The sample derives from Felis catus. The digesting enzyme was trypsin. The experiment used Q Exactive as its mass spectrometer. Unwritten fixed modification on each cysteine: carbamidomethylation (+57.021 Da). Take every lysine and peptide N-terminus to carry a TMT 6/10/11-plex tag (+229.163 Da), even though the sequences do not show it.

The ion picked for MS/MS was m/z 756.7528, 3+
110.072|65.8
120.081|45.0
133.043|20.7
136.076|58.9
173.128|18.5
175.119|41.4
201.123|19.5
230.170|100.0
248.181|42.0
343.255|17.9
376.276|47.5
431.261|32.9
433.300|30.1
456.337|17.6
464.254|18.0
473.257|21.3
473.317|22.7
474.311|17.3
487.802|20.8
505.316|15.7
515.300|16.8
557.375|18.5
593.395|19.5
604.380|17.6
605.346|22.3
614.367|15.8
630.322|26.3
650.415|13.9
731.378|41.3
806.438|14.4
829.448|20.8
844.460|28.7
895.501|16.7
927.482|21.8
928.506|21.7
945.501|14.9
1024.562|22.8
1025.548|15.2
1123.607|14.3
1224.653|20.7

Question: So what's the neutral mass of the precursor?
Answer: By the relation M = (m/z − 1.00728) × 3, M is 2267.237 Da.

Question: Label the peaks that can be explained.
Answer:
y1 +R	175.119
y5	557.375
y8 +NSH	895.501
y9 +E	1024.562
y10 +V	1123.607
y11 +T	1224.653
b3 +PST	515.300
b4 +D	630.322
b5 +T	731.378
b6 +L	844.460
b7 +T	945.501
b7-H2O	927.482
Imm-H	110.072
cleaved tag	230.170

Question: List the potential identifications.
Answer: PSTDTLTVTVENSHGLLVR
Match confidence: 99%

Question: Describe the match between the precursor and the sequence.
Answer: Error +1.8 ppm vs. calculated m/z 756.7514.